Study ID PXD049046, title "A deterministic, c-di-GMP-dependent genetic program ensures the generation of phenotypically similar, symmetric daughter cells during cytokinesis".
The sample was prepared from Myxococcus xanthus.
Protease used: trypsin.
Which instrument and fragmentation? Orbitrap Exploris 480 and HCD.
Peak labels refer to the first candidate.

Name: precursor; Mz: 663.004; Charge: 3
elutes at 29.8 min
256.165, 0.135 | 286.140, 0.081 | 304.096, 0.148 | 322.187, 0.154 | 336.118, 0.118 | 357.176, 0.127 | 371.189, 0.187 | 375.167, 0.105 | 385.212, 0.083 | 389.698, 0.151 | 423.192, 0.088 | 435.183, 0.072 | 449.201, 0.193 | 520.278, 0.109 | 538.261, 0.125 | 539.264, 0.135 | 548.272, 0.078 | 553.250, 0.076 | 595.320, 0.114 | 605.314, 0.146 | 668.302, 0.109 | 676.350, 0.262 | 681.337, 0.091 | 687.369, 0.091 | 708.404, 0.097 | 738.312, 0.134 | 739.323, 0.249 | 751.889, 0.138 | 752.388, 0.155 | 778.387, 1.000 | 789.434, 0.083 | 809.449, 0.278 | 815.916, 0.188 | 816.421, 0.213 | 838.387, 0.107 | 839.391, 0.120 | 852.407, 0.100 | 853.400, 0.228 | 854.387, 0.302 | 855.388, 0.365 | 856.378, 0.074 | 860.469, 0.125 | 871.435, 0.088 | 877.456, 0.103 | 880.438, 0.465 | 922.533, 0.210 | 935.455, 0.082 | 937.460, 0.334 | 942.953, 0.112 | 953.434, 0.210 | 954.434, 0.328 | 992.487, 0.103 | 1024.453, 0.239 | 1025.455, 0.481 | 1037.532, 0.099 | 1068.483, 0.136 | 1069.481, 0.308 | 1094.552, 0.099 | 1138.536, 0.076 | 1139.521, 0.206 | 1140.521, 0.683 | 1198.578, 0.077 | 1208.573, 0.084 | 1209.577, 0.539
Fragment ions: 357.176 is b3, 605.314 is y5, 676.350 is y6, 687.369 is y12 2+, 751.889 is y13 2+, 752.388 is y13 2+ isotope, 789.434 is y7, 815.916 is y14 2+, 816.421 is y14 2+ isotope, 860.469 is y8, 871.435 is y15-H2O 2+, 880.438 is y15 2+, 937.460 is y16 2+, 1198.578 is b10
Match: LNEQEDRLEAIASELEK
Chance of being right: 99%
Molecular formula: C83H139N23O33; Calculated mass: 1985.9906 Da; Explained intensity: 21%; Bonds covered: 9 of 16; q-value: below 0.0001; Organism: Myxococcus xanthus